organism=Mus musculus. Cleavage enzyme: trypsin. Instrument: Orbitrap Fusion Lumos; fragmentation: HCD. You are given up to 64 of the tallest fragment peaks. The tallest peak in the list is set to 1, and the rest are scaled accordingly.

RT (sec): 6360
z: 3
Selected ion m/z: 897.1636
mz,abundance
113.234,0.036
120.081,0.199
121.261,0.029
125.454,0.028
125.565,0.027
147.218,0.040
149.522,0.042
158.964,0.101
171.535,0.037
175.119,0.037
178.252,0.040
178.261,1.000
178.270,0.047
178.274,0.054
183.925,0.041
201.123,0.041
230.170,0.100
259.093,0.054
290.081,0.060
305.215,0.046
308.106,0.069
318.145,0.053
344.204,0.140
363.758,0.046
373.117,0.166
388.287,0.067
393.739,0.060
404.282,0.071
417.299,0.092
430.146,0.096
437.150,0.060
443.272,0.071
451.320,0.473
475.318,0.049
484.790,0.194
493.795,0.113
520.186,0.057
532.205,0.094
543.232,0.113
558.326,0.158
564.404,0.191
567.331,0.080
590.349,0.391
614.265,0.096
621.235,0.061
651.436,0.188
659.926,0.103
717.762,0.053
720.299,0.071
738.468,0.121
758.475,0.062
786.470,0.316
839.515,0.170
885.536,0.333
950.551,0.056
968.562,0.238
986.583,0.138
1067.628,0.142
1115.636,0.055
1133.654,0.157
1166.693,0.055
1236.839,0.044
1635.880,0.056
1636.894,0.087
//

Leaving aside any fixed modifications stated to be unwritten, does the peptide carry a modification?
Yes, report a TMTpro tag on the N-terminus, carbamidomethylation on C9 and a TMTpro tag on K19.

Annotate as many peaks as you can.
imm F 120.081, int. VT 201.123, int. C[Carbamidomethyl]E 290.081, tag ion 305.215, int. FC[Carbamidomethyl] 308.106, b1 404.282, int. FC[Carbamidomethyl]E 437.150, y1 451.320, b2 475.318, y2 564.404, b3 590.349, y3 651.436, y4 738.468, a5 758.475, b5 786.470, y5 839.515, b6 885.536, y6-18 950.551, y6 968.562, b7 986.583, y7 1067.628, b8-18 1115.636, b8 1133.654, y8 1166.693

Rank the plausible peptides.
{"[TMTpro]-VADPVVTFC[Carbamidomethyl]ETVVETSSLK[TMTpro]": 0.99}

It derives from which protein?
116 kDa U5 small nuclear ribonucleoprotein component (Eftud2, O08810), residues 654 to 672.

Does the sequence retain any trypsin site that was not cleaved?
The peptide contains none.